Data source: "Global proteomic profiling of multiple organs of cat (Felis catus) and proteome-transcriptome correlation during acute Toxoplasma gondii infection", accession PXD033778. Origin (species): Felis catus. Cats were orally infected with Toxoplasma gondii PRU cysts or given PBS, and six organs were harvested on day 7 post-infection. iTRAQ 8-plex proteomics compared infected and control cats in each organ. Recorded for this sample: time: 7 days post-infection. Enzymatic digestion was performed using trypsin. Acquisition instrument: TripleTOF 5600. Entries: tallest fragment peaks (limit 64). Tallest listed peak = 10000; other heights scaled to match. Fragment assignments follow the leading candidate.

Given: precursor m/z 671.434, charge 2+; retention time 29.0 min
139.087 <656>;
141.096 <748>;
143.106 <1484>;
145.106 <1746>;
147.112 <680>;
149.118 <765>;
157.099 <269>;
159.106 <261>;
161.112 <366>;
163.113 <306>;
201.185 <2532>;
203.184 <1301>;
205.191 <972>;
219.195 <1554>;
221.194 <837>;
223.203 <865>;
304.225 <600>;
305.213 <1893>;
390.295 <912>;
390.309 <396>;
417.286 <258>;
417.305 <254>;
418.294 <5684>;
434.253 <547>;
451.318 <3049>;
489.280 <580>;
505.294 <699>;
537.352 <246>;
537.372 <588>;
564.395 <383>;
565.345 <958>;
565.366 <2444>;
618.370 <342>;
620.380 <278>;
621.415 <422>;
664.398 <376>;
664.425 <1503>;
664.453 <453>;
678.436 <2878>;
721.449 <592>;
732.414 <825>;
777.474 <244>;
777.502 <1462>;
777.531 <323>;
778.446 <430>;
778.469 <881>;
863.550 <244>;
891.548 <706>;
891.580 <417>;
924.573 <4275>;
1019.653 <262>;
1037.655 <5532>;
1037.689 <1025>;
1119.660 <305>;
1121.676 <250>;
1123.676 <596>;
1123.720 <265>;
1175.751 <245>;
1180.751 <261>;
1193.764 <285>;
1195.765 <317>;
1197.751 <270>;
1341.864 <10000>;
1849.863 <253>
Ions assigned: {"y1": 451.318, "y2": 564.395, "y3": 621.415, "y4": 678.436, "y5": 777.502, "y6": 924.573, "b1": 418.294, "b2": 565.366, "b3": 664.425, "b4": 721.449, "b5": 778.469, "b6": 891.548, "a1": 390.295, "a2": 537.372, "precursor": 1341.864}
First choice: [iTRAQ8plex]-IFVGGIK[iTRAQ8plex]
Confidence: 0.55
Other possibilities: [iTRAQ8plex]-LFVGGIK[iTRAQ8plex] (0.40)
The I/L forms fit the peaks equally well.